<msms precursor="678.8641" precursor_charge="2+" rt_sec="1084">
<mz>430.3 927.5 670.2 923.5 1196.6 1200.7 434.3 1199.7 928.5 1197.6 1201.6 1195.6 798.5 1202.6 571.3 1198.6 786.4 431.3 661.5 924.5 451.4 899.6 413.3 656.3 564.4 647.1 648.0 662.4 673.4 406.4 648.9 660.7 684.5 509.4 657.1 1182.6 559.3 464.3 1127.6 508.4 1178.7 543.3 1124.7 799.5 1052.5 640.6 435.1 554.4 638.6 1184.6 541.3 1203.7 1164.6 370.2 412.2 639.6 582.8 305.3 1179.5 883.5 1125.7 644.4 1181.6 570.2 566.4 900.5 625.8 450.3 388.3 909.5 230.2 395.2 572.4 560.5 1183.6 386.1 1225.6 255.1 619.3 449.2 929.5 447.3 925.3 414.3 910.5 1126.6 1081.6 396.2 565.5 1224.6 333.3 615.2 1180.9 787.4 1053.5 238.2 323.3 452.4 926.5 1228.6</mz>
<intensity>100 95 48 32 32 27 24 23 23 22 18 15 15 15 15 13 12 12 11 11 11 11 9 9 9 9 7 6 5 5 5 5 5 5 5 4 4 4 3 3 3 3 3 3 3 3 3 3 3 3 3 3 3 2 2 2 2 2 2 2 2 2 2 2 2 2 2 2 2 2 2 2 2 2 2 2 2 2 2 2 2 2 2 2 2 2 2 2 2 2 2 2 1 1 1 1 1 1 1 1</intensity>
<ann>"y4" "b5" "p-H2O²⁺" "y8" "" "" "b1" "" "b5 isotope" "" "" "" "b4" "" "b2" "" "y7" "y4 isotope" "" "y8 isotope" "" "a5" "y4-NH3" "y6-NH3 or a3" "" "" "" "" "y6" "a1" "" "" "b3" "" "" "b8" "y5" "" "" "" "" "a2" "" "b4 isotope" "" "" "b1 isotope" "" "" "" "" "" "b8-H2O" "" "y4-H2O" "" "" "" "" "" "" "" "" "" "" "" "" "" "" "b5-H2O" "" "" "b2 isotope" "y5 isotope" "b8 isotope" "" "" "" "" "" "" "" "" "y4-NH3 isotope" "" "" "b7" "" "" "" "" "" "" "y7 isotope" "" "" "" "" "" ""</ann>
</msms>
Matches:
1. [TMTpro]-EHLNEPGTR: 99%
Intensity explained: 57%; Bonds covered: 7 of 8; Organism: Rattus norvegicus; Measured neutral mass: 1355.714 Da; Stretches of unproven order: P6-G7

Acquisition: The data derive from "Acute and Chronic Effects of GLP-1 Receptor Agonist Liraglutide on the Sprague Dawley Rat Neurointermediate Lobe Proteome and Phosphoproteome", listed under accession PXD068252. This sample is of Rattus norvegicus origin. Study of how the GLP-1 receptor agonist liraglutide changes the proteome and phosphoproteome of the rat neurointermediate lobe of the pituitary. Male and female rats received liraglutide or saline vehicle, either once (4 h) or daily for 14 days. Samples were TMT-labelled, pooled and fractionated. Trypsin digestion, TMTpro 16-plex labelling, high pH reversed-phase fractionation (20 fractions), optional TiO2/FeNTA phosphopeptide enrichment, nano-LC-MS/MS on Orbitrap Fusion Lumos. Recorded for this sample: material: neurointermediate lobe of pituitary; strain: Sprague Dawley; fraction: 10. The protease used was trypsin. Which instrument and fragmentation? Orbitrap Fusion Lumos and CID. Fragment tolerance: 0.5 m/z.